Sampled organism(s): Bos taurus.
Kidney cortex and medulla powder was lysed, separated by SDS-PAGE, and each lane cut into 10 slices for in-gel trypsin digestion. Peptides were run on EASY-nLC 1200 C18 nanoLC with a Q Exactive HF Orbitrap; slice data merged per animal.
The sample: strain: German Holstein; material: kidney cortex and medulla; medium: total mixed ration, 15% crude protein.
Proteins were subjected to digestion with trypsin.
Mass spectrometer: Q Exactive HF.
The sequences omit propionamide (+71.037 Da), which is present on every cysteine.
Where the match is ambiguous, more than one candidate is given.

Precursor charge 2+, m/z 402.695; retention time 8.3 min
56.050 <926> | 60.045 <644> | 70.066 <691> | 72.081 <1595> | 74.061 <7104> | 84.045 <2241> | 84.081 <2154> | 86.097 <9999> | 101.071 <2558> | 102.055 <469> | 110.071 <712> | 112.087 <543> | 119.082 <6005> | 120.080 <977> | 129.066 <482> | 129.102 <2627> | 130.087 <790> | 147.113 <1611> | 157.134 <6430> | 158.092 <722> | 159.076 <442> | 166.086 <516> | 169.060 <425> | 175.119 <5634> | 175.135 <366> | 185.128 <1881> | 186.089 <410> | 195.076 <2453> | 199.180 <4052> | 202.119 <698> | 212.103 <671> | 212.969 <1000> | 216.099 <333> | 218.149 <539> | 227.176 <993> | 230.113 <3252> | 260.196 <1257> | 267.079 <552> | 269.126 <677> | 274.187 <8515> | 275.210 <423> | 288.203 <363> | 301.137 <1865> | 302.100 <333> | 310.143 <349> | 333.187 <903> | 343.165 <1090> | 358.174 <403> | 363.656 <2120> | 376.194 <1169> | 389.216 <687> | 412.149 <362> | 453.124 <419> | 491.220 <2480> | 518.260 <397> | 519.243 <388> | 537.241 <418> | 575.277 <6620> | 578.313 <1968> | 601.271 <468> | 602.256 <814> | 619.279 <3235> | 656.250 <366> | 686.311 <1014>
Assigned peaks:
* 175.119 = y1 +R
* 274.187 = y2 +V
* 389.216 = y3 +D
* 518.260 = y4 +E
* 575.277 = y5 +G
* 230.113 = b2 +TQ
* 158.092 = y1-NH3
* 686.311 = y6-NH3
* 343.165 = y6-H2O++
* 212.103 = b2-H2O
* 269.126 = b3-H2O
* 74.061 = a1
* 202.119 = a2
* 302.100 = int GED
* 72.081 = immonium V
* 84.045 = immonium E-H2O
* 101.071 = immonium Q
* 102.055 = immonium E
* 112.087 = immonium R-NH3
Rank 1: TQGEDVR
Confidence: firm, 98%
Alternatives: n/a
PTMs: none | Elemental formula: C31H53N11O14 | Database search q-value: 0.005 | Protein: Isocitrate dehydrogenase [NAD] subunit beta, mitochondrial (IDH3B, O77784) | Position in protein: 38-44 | Organism: Bos taurus | Observed mass: 803.375 Da